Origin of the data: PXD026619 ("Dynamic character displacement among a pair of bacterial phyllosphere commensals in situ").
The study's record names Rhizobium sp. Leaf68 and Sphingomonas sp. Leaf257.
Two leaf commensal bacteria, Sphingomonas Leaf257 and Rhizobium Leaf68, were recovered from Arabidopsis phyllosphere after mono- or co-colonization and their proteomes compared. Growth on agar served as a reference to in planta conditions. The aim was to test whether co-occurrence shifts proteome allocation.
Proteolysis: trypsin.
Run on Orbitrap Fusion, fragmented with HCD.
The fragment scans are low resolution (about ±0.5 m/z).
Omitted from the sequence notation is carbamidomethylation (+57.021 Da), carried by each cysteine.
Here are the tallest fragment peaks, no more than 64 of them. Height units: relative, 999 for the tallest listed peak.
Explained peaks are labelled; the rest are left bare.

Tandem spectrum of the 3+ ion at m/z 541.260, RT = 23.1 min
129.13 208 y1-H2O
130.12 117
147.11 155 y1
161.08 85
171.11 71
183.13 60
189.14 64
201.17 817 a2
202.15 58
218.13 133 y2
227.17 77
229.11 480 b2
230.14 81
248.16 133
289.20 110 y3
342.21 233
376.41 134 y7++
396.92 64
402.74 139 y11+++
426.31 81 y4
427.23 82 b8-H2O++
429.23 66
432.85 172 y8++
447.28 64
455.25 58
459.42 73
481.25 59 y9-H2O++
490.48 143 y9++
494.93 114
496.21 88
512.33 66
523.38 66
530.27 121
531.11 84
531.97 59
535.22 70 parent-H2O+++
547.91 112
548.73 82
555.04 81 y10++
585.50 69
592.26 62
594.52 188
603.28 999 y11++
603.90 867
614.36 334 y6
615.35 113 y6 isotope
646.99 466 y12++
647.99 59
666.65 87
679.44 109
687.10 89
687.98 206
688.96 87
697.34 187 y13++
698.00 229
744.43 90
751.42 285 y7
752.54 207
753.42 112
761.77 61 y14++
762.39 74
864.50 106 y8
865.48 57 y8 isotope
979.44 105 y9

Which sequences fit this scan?
VETSPEDIHGMHAAK (secure)

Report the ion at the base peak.
m/z 603.28 corresponds to y11++, i.e. the last 11 residues (PEDIHGMHAAK), charge 2+.